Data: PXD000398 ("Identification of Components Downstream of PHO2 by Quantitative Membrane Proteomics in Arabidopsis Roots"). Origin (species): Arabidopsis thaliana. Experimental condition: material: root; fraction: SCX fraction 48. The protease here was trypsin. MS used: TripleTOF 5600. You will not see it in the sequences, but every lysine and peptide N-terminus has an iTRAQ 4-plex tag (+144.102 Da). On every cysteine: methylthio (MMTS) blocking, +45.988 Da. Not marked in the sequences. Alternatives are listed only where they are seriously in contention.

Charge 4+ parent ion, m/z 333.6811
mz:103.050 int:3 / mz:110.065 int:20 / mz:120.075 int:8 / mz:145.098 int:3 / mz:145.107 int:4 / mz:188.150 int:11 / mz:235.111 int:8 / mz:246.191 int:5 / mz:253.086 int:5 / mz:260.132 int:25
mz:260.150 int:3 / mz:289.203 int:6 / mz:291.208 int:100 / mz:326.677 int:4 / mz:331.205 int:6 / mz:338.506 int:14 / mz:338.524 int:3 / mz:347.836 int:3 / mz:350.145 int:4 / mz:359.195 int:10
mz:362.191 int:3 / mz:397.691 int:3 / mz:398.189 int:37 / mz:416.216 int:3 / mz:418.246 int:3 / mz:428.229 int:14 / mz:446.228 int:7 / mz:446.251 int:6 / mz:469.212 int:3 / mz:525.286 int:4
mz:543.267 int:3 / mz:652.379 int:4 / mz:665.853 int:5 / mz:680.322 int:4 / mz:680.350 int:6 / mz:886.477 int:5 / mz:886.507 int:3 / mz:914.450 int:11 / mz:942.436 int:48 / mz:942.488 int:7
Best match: DVSPHDFVK
Est. probability: 0.90
PTMs: only the fixed ones
Molecular formula: C55[13C]6H94N14[15N]2O17
Calculated mass: 1330.7125 Da
Intensity explained: 65%
Neutral mass: 1330.695 Da
Order taken from the database: P4-H5
What each peak is:
- 291.208: y1 +K
- 652.379: y4 +DFV
- 886.477: y6 +PH
- 260.132: b1 +D
- 359.195: b2 +V
- 446.228: b3 +S
- 680.350: b5 +PH
- 398.189: b6++ +D
- 942.436: b7 +F
- 428.229: b3-H2O
- 525.286: b4-H2O
- 331.205: a2
- 418.246: a3
- 350.145: int(PHD)
- 145.107: cleaved tag